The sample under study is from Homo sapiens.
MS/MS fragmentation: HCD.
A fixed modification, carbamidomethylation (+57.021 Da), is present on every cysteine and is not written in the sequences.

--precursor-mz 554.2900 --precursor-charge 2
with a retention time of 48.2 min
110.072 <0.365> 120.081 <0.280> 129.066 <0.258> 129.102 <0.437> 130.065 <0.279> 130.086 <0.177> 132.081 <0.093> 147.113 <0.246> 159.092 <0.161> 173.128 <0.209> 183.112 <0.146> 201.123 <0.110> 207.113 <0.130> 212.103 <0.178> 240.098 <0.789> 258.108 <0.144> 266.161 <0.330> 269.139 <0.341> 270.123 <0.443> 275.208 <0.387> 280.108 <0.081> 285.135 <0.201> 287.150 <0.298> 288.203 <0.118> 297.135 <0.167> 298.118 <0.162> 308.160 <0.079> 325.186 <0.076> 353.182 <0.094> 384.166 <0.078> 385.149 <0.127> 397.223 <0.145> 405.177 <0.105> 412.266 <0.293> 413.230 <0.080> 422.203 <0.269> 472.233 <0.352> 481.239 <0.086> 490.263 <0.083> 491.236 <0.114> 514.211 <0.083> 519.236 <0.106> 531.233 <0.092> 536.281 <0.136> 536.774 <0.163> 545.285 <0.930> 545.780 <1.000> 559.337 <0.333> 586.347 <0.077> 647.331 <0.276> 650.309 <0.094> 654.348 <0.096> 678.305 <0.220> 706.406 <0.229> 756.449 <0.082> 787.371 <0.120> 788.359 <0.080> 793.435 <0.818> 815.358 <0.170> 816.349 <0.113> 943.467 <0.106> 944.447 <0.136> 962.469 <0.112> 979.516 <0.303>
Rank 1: QWSFFHKK (99%)
Modifications: none | Formula: C55H74N14O11 | Intensity explained: 63% | From protein: V-set and immunoglobulin domain-containing protein 1 (VSIG1, Q86XK7) | Location: 58-65
Fragment assignments: 110.072 H immonium, 120.081 F immonium, 129.102 y1-H2O, 130.086 y1-NH3, 147.113 y1, 159.092 W immonium, 266.161 int HK, 275.208 y2, 285.135 int FH, 287.150 a2, 297.135 b2-H2O, 298.118 b2-NH3, 384.166 b3-H2O, 385.149 b3-NH3, 397.223 y6++, 412.266 y3, 413.230 int FHK, 472.233 b7-H2O++, 481.239 b7++, 490.263 y7++, 519.236 int SFFH, 531.233 b4-H2O, 545.285 prec-H2O++, 545.780 prec-NH3++, 559.337 y4, 678.305 b5-H2O, 706.406 y5, 793.435 y6, 815.358 b6-H2O, 816.349 b6-NH3, 943.467 b7-H2O, 944.447 b7-NH3, 979.516 y7